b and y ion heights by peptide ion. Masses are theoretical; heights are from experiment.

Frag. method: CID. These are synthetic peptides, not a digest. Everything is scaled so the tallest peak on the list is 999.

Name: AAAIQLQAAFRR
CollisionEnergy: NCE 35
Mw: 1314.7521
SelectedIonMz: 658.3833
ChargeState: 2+
mass_to_charge: [214.1186, 327.2027, 331.2201, 374.7143, 431.2563, 455.2613, 478.2885, 495.2856, 549.3256, 551.8276, 568.3453, 587.3462, 620.3627, 622.8647, 696.4039, 748.4213, 767.4410, 838.4781, 861.5054, 985.5466, 989.5639, 1102.6479, 1141.6477]
rel_int: [414, 341, 49, 73, 122, 122, 146, 341, 97, 292, 268, 268, 171, 317, 97, 219, 171, 73, 195, 146, 122, 73, 999]
assignment: ["b3", "b4", "y2", "y6(2+)", "y7(2+)", "b5", "y3", "y8(2+)", "y4", "y9(2+)", "b6", "y10(2+)", "y5", "y11(2+)", "b7", "y6", "b8", "b9", "y7", "b10", "y8", "y9", "b11"]

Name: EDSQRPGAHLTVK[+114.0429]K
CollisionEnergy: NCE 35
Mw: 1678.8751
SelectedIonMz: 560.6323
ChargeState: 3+
mass_to_charge: [245.0768, 351.7291, 389.2507, 420.2585, 488.3191, 489.7230, 532.8142, 546.2651, 589.3668, 596.7889, 610.8647, 616.2686, 646.3231, 674.8940, 702.4509, 713.3213, 718.4100, 767.3920, 775.9235, 839.5098, 841.3799, 978.4388]
rel_int: [20, 10, 60, 120, 100, 340, 999, 200, 380, 60, 70, 60, 40, 30, 350, 270, 250, 130, 70, 20, 50, 20]
assignment: ["b2", "y5(2+)", "y2", "y6(2+)", "y3", "b9(2+)", "y9(2+)", "b10(2+)", "y4", "b11(2+)", "y10(2+)", "b5", "b12(2+)", "y11(2+)", "y5", "b6", "y12(2+)", "b13(2+)", "y13(2+)", "y6", "b8", "b9"]

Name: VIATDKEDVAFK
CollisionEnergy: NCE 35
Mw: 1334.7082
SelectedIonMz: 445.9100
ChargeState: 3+
mass_to_charge: [213.1598, 526.7666, 562.2852, 618.8271]
rel_int: [60, 40, 999, 60]
assignment: ["b2", "y9(2+)", "y10(2+)", "y11(2+)"]

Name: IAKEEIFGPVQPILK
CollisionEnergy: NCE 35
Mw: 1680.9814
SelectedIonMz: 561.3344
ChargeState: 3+
mass_to_charge: [185.1284, 260.1969, 342.7000, 397.7604, 416.2342, 426.2711, 444.7449, 470.3337, 493.2713, 499.8053, 542.8055, 571.3086, 598.3923, 606.8348, 684.3926, 685.3900, 697.4607, 711.9032, 749.4374, 768.4453, 784.9560, 794.5134, 831.4611, 851.5349, 888.4825, 998.6033]
rel_int: [10, 20, 20, 999, 120, 569, 120, 170, 30, 230, 50, 40, 150, 100, 260, 120, 80, 40, 230, 80, 130, 380, 300, 260, 300, 20]
assignment: ["b2", "y2", "b6(2+)", "y7(2+)", "b7(2+)", "y8(2+)", "b8(2+)", "y4", "b9(2+)", "y9(2+)", "b10(2+)", "b5", "y5", "b11(2+)", "b6", "y12(2+)", "y6", "b13(2+)", "y13(2+)", "b14(2+)", "y14(2+)", "y7", "b7", "y8", "b8", "y9"]

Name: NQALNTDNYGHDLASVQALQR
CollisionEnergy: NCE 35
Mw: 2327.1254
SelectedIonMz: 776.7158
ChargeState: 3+
mass_to_charge: [243.1088, 303.1775, 314.1459, 416.2616, 427.2299, 487.2987, 541.2729, 615.3573, 619.3360, 642.3206, 647.8467, 672.2842, 714.4257, 729.3784, 757.3475, 764.3448, 786.3999, 801.4577, 807.8608, 843.9133, 857.3950, 872.4948, 894.4372, 921.4243, 951.4587, 956.9428, 985.5789, 1008.0007, 1013.4849, 1034.4537, 1043.5193, 1077.5142, 1100.6058]
rel_int: [90, 30, 120, 50, 70, 90, 20, 160, 20, 20, 50, 40, 80, 90, 30, 50, 20, 150, 20, 60, 40, 110, 160, 60, 500, 40, 30, 460, 70, 120, 999, 60, 20]
assignment: ["b2", "y2", "b3", "y3", "b4", "y4", "b5", "y5", "y11(2+)", "b6", "y12(2+)", "b12(2+)", "y6", "y13(2+)", "b7", "b14(2+)", "y14(2+)", "y7", "b15(2+)", "y15(2+)", "b16(2+)", "y8", "y16(2+)", "b17(2+)", "y17(2+)", "b18(2+)", "y9", "y18(2+)", "b19(2+)", "b9", "y19(2+)", "b20(2+)", "y10"]

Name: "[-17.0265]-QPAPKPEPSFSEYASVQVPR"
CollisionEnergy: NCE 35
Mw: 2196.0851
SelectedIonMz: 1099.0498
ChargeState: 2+
mass_to_charge: [371.2401, 377.1819, 499.2987, 505.2769, 598.3671, 602.3297, 685.3992, 731.3723, 733.8674, 756.4363, 828.4250, 846.9150, 849.9041, 910.9625, 915.4570, 919.4996, 959.4889, 963.4677, 995.0074, 1048.5422, 1062.5255, 1135.5742, 1278.6001, 1282.6426, 1369.6747, 1441.6635, 1466.7274, 1512.7006, 1595.7700, 1692.8228, 1698.8010, 1820.9177, 1826.8595, 1925.9280]
rel_int: [20, 10, 70, 50, 50, 20, 110, 230, 60, 100, 20, 80, 20, 70, 20, 200, 300, 20, 130, 60, 20, 130, 70, 90, 40, 10, 999, 30, 50, 989, 20, 10, 20, 50]
assignment: ["y3", "b4", "y4", "b5", "y5", "b6", "y6", "b7", "y13(2+)", "y7", "b8", "y15(2+)", "b16(2+)", "y16(2+)", "b9", "y8", "y17(2+)", "b18(2+)", "y18(2+)", "y9", "b10", "y10", "b12", "y11", "y12", "b13", "y13", "b14", "y14", "y15", "b16", "y16", "b17", "b18"]

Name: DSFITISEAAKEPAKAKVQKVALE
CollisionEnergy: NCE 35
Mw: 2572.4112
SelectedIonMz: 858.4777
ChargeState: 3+
mass_to_charge: [261.1445, 332.1816, 350.1347, 431.2500, 463.2187, 493.3057, 557.3531, 559.3450, 564.2664, 641.3981, 677.3505, 687.4036, 705.9194, 730.8670, 764.3825, 769.9669, 786.4720, 794.9145, 805.4854, 830.4330, 841.0040, 894.4805, 905.5253, 914.5670, 944.0148, 949.0413, 964.4622, 985.6041, 1005.5833, 1008.0440, 1035.4993, 1056.1072, 1072.0916, 1112.6492, 1113.6990, 1121.6257, 1157.1443, 1163.5942, 1186.1833, 1213.6863, 1281.7889, 1292.6368, 1410.8315, 1460.7268]
rel_int: [12, 132, 72, 24, 36, 12, 48, 48, 60, 217, 24, 48, 84, 24, 12, 96, 108, 36, 132, 108, 144, 108, 156, 60, 36, 746, 24, 84, 373, 36, 24, 999, 108, 277, 169, 156, 144, 12, 48, 36, 48, 108, 12, 12]
assignment: ["y2", "y3", "b3", "y4", "b4", "y9(2+)", "y10(2+)", "y5", "b5", "y12(2+)", "b6", "y6", "y13(2+)", "b14(2+)", "b7", "y14(2+)", "y7", "b15(2+)", "y15(2+)", "b16(2+)", "y16(2+)", "b17(2+)", "y17(2+)", "y8", "b18(2+)", "y18(2+)", "b9", "y9", "y19(2+)", "b19(2+)", "b10", "y20(2+)", "b20(2+)", "y21(2+)", "y10", "b21(2+)", "b22(2+)", "b11", "y22(2+)", "b23(2+)", "y12", "b12", "y13", "b14"]

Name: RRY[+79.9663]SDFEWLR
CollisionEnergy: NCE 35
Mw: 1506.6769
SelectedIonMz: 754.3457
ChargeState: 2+
mass_to_charge: [288.2030, 313.2095, 375.7003, 433.2138, 453.1869, 474.2823, 517.7082, 556.2391, 598.2446, 603.3250, 610.7479, 643.2712, 667.2899, 676.2952, 750.3933, 758.2982, 865.4203, 905.3665, 952.4523, 1034.4092, 1195.4819, 1220.4884, 1333.5725, 1351.5831]
rel_int: [80, 80, 30, 20, 60, 999, 40, 60, 240, 100, 340, 210, 460, 420, 160, 40, 210, 150, 160, 490, 140, 150, 270, 70]
assignment: ["y2", "b2", "y5(2+)", "y6(2+)", "b6(2+)", "y3", "b7(2+)", "b3", "y8(2+)", "y4", "b8(2+)", "b4", "b9(2+)", "y9(2+)", "y5", "b5", "y6", "b6", "y7", "b7", "y8", "b8", "b9", "y9"]

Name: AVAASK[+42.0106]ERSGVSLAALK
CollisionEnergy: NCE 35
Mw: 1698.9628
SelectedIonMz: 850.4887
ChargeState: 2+
mass_to_charge: [242.1499, 260.1969, 313.1870, 331.2340, 379.7422, 400.2191, 402.2711, 428.2378, 500.2645, 501.3087, 515.3552, 549.7988, 565.8300, 570.3246, 593.3148, 602.3872, 649.8568, 650.8828, 685.3754, 694.3988, 699.3672, 701.4556, 720.8939, 729.9174, 758.4771, 765.4359, 777.4359, 814.9702, 845.5091, 855.4683, 942.5003, 999.5218, 1001.6102, 1098.5902, 1130.6528, 1185.6222, 1298.7063, 1300.7583, 1369.7434, 1387.7904, 1440.7805, 1458.8275, 1529.8646, 1553.8646]
rel_int: [50, 150, 80, 400, 50, 80, 320, 90, 180, 120, 280, 120, 100, 100, 310, 440, 380, 140, 569, 250, 260, 180, 370, 470, 170, 360, 250, 240, 30, 160, 140, 240, 380, 589, 200, 330, 420, 160, 639, 130, 999, 50, 70, 490]
assignment: ["b3", "y2", "b4", "y3", "y8(2+)", "b5", "y4", "b8(2+)", "b10(2+)", "y10(2+)", "y5", "b11(2+)", "y11(2+)", "b6", "b12(2+)", "y6", "b13(2+)", "y12(2+)", "b14(2+)", "y13(2+)", "b7", "y7", "b15(2+)", "y14(2+)", "y8", "y15(2+)", "b16(2+)", "y16(2+)", "y9", "b8", "b9", "b10", "y10", "b11", "y11", "b12", "b13", "y12", "b14", "y13", "b15", "y14", "y15", "b16"]

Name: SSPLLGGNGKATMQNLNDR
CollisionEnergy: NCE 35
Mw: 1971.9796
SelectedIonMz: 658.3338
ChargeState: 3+
mass_to_charge: [385.2082, 404.1888, 445.7111, 498.2922, 517.2729, 542.2933, 555.3137, 595.8010, 607.8135, 624.3117, 631.3158, 681.3331, 709.8439, 728.8643, 738.3546, 759.3744, 785.4063, 794.8967, 851.4387, 890.4149, 899.9412]
rel_int: [70, 70, 23, 186, 46, 46, 46, 93, 46, 46, 93, 46, 209, 93, 999, 93, 70, 302, 70, 46, 232]
assignment: ["b4", "y3", "y7(2+)", "b5", "y4", "b12(2+)", "b6", "y10(2+)", "b13(2+)", "y11(2+)", "y5", "y12(2+)", "y13(2+)", "b15(2+)", "y14(2+)", "y6", "b16(2+)", "y15(2+)", "y16(2+)", "y7", "b18(2+)"]

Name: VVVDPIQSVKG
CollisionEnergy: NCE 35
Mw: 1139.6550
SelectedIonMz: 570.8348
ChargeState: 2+
mass_to_charge: [199.1441, 204.1343, 259.6503, 298.2125, 303.2027, 364.7187, 390.2347, 413.2395, 471.7664, 510.2922, 518.2933, 521.3006, 533.3188, 623.3763, 631.3774, 728.4301, 751.4349, 838.4669, 843.4570, 937.5353, 942.5255]
rel_int: [280, 80, 10, 110, 20, 110, 100, 210, 320, 30, 110, 60, 40, 70, 10, 410, 110, 20, 440, 210, 999]
assignment: ["b2", "y2", "y5(2+)", "b3", "y3", "y7(2+)", "y4", "b4", "y9(2+)", "b5", "y5", "y10(2+)", "b10(2+)", "b6", "y6", "y7", "b7", "b8", "y8", "b9", "y9"]